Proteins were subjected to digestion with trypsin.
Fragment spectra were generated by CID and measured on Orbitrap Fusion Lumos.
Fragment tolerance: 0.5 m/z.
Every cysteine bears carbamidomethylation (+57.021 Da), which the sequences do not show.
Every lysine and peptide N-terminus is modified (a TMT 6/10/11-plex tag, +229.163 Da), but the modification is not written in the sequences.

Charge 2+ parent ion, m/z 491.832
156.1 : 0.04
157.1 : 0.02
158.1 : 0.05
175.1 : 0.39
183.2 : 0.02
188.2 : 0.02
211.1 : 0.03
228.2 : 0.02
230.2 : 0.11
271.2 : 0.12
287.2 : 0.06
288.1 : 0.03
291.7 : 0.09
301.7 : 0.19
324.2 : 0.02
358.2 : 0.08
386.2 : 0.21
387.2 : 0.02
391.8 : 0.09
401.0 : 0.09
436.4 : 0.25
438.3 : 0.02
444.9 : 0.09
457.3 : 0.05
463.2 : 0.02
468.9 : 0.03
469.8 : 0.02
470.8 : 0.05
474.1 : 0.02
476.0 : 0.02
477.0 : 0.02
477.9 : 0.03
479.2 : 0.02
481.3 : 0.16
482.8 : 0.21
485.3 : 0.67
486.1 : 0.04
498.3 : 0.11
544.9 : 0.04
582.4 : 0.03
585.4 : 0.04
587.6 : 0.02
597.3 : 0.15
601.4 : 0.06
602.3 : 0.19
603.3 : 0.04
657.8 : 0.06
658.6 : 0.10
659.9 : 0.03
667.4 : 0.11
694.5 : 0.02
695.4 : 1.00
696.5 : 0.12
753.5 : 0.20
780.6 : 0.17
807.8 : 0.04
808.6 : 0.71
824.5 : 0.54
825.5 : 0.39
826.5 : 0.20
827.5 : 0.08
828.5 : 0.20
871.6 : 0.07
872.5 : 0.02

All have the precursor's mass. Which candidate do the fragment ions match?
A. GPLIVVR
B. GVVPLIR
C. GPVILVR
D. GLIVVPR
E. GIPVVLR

Choice B, GVVPLIR. In terms of matched b and y ions, the counts are 5 for A, 11 for B, 5 for C, 5 for D and 9 for E.

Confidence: very high
Identified fragments: y1-17 (158.1) | y1 (175.1) | y2-17 (271.2) | b1 (287.2) | a2 (358.2) | b2 (386.2) | b2 iso1 (387.2) | a3 (457.3) | y4-17 (481.3) | precursor-18^2 (482.8) | b3 (485.3) | y4 (498.3) | b4 (582.4) | y5 (597.3) | a5 (667.4) | b5 (695.4) | y6 (696.5) | a6 (780.6) | b6 (808.6)